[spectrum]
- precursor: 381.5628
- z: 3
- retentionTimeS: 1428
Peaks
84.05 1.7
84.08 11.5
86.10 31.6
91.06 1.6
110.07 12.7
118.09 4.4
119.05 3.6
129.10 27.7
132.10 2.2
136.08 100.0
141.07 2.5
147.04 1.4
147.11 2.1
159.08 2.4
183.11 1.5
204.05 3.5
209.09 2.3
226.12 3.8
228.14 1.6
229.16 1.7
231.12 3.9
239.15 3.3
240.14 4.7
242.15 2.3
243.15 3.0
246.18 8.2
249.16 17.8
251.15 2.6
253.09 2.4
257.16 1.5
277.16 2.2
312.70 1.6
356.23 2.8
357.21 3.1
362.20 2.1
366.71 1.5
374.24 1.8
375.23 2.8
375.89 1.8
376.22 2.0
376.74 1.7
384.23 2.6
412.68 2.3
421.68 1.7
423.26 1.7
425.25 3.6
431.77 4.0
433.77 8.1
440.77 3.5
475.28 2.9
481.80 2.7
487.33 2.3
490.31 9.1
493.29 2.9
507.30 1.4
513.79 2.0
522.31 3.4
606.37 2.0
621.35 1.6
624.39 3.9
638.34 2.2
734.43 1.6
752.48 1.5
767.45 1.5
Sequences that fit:
#1 YLNKHIQKV (very high, 99%)
Modifications: none | Chemical formula: C53H87N15O13 | Precursor mass error: +5.1 ppm | Intensity explained: 71% | Order not fixed by the main ion series: none
Ions assigned: 118.09 y1 | 246.18 y2 | 374.24 y3 | 487.33 y4 | 624.39 y5 | 312.70 y5²⁺ | 752.48 y6 | 376.74 y6²⁺ | 433.77 y7²⁺ | 490.31 y8²⁺ | 277.16 b2 | 229.16 y2-NH3 | 356.23 y3-H2O | 357.21 y3-NH3 | 425.25 y7-NH3²⁺ | 481.80 y8-NH3²⁺ | 638.34 b5-H2O | 376.22 b6-H2O²⁺ | 249.16 a2 | 375.89 precursor-NH3³⁺ | 228.14 int(LN) | 242.15 int(IQ) | 243.15 int(NK) | 251.15 int(HI) | 257.16 int(QK) | 493.29 int(LNKH) | 507.30 int(KHIQ) | 84.05 immonium Q-NH3 | 84.08 immonium K-NH3 | 86.10 immonium L/I | 110.07 immonium H | 136.08 immonium Y

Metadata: Sample organism: Homo sapiens. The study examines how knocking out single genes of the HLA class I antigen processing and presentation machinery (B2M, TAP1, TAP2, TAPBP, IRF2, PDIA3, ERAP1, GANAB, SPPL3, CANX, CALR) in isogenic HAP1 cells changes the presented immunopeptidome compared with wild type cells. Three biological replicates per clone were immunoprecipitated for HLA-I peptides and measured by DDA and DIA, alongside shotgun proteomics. The workflow contained no protease digestion step. Mass spectrometer: Q Exactive HF. Fragmentation method: HCD.